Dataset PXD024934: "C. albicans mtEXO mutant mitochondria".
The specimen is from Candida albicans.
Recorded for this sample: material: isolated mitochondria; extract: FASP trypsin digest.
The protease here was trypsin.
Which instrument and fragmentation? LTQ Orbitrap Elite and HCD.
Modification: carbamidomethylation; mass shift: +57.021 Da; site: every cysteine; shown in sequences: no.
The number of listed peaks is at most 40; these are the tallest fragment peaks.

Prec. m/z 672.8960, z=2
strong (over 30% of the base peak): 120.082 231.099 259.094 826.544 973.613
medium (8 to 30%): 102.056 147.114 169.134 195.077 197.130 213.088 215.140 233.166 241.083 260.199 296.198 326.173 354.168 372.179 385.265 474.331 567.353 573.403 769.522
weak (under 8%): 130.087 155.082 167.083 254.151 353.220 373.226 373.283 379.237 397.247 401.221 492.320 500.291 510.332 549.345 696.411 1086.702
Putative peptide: EEIFGPVVTLIK
Estimated confidence: near certain, 99%
Lower-ranked matches: none in contention
Precursor error: +5.5 ppm | Backbone bonds with an ion: 9 of 11 | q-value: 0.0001 | Taxon: Candida albicans | Observed mass: 1343.777 Da | Order not shown by the fragments: P6-V7
Matched peaks: 102.056 = a1+; 120.082 = immonium F; 130.087 = y1-NH3+; 147.114 = y1+; 155.082 = int(GP); 169.134 = int(PV-CO); 197.130 = int(PV); 215.140 = int(TL); 231.099 = a2+; 241.083 = b2-H2O+; 254.151 = int(GPV); 259.094 = b2+; 260.199 = y2+; 296.198 = int(PVV); 353.220 = int(GPVV); 354.168 = b3-H2O+; 372.179 = b3+; 373.283 = y3+; 385.265 = y7++; 397.247 = int(PVVT); 401.221 = int(FGPV); 474.331 = y4+; 510.332 = int(PVVTL); 573.403 = y5+; 769.522 = y7+; 826.544 = y8+; 973.613 = y9+; 1086.702 = y10+